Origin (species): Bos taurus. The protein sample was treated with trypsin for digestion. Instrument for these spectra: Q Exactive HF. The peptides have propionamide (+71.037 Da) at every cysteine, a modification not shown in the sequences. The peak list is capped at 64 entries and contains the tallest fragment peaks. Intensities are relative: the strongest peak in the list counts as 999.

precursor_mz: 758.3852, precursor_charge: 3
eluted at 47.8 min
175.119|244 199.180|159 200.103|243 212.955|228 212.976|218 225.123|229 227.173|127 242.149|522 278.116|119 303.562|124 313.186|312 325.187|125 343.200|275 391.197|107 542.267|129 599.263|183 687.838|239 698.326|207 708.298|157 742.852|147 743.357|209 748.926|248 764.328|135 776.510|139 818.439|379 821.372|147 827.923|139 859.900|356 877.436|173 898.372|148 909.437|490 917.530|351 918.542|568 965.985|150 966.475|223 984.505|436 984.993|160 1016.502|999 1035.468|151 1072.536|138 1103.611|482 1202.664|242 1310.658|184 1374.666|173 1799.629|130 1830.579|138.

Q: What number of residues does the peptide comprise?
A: Residues: 19.

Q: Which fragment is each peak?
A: {"175.119": "y1", "225.123": "b2-NH3", "242.149": "b2", "325.187": "b3-H2O", "343.200": "b3", "687.838": "y11++", "708.298": "y5", "742.852": "y12-H2O++", "743.357": "y12-NH3++", "821.372": "y6", "859.900": "y14++", "877.436": "y15-CH4SO++", "909.437": "y15++", "965.985": "y16++", "984.505": "y17-CH4SO++", "1016.502": "y17++", "1035.468": "y8", "1374.666": "y11"}

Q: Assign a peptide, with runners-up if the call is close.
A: LQTLVSEQPNKDVLEQM[Oxidation]ER (prob. 0.99)